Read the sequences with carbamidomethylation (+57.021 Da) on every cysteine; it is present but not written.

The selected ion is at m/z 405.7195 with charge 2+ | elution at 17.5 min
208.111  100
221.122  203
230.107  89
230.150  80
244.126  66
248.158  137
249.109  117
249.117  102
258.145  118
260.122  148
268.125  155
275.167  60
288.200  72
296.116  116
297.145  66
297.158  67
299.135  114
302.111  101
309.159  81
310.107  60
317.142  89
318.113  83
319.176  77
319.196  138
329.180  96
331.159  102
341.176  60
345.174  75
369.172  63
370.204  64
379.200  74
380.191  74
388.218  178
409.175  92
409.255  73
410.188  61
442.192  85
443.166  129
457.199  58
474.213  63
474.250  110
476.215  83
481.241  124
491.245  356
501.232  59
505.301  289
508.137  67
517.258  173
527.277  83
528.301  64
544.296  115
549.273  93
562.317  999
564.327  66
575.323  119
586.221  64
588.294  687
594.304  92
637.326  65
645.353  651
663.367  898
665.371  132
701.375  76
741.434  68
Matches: {"FTGVSATK": "98%"}
Calculated mass: 809.4283 Da | Mass error: -4.8 ppm | Intensity explained: 41% | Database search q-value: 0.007 | Protein match: CTP synthase (pyrG, B8GW64) | Protein positions: 78-85 | Taxon: Caulobacter vibrioides | Neutral mass: 809.424 Da | Order not fixed by the main ion series: V4-S5, T7-K8
Assignments:
208.111  100 [n/a]
221.122  203 [n/a]
230.107  89 [n/a]
230.150  80 [y2-H2O]
244.126  66 [int GVS]
248.158  137 [y2]
249.109  117 [n/a]
249.117  102 [n/a]
258.145  118 [int TGV]
260.122  148 [int SAT]
268.125  155 [n/a]
275.167  60 [n/a]
288.200  72 [n/a]
296.116  116 [n/a]
297.145  66 [n/a]
297.158  67 [n/a]
299.135  114 [n/a]
302.111  101 [n/a]
309.159  81 [n/a]
310.107  60 [n/a]
317.142  89 [n/a]
318.113  83 [n/a]
319.176  77 [n/a]
319.196  138 [y3]
329.180  96 [n/a]
331.159  102 [n/a]
341.176  60 [n/a]
345.174  75 [int TGVS]
369.172  63 [n/a]
370.204  64 [n/a]
379.200  74 [n/a]
380.191  74 [n/a]
388.218  178 [y4-H2O]
409.175  92 [n/a]
409.255  73 [n/a]
410.188  61 [n/a]
442.192  85 [n/a]
443.166  129 [n/a]
457.199  58 [n/a]
474.213  63 [n/a]
474.250  110 [n/a]
476.215  83 [n/a]
481.241  124 [n/a]
491.245  356 [n/a]
501.232  59 [n/a]
505.301  289 [y5]
508.137  67 [n/a]
517.258  173 [n/a]
527.277  83 [n/a]
528.301  64 [n/a]
544.296  115 [n/a]
549.273  93 [n/a]
562.317  999 [y6]
564.327  66 [n/a]
575.323  119 [n/a]
586.221  64 [n/a]
588.294  687 [n/a]
594.304  92 [n/a]
637.326  65 [n/a]
645.353  651 [y7-H2O]
663.367  898 [y7]
665.371  132 [n/a]
701.375  76 [n/a]
741.434  68 [n/a]

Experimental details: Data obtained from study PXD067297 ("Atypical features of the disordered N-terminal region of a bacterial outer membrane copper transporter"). Organism(s): Caulobacter vibrioides NA1000. Sample conditions: strain: NA1000; medium: PYE. The sample was digested using trypsin. The instrument used was timsTOF Pro.